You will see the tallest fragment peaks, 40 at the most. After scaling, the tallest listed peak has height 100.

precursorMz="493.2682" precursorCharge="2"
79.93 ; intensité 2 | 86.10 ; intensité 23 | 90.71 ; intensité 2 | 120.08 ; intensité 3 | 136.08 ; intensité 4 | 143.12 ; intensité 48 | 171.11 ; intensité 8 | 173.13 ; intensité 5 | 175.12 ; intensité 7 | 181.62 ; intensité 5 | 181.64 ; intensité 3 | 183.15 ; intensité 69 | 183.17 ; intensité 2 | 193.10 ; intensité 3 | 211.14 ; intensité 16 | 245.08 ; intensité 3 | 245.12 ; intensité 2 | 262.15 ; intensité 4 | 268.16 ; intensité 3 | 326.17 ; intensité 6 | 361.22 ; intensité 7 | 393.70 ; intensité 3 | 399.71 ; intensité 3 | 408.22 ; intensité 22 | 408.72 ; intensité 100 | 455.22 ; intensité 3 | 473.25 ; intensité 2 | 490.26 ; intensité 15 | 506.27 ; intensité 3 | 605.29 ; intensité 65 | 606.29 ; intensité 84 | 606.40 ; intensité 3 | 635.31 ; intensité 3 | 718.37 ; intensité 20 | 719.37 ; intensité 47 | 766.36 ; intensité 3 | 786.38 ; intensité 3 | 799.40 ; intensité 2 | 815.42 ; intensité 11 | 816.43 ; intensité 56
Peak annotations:
y5+	605.29
a2+	143.12
immonium L/I	86.10
y7++	408.22
y6+	718.37
y4+	490.26
y7+	815.42
b2+	171.11
y1+	175.12
y3+	361.22
int. PID	326.17
y2+	262.15
int. PIDE	455.22
b3+	268.16
y2-NH3+	245.12
Best candidate: GLPIDEVSR [very strong]
Modified residues: none; Explained intensity: 36%; Cleavages seen: 7 of 8; Precursor neutral mass: 984.522 Da; Residues whose order the peaks leave open: G1-L2

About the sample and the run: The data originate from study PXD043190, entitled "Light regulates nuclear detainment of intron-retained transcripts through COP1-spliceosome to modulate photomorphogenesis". The sample was sourced from Arabidopsis thaliana. Cleaved with trypsin. Fragmentation: HCD; instrument: Orbitrap Fusion.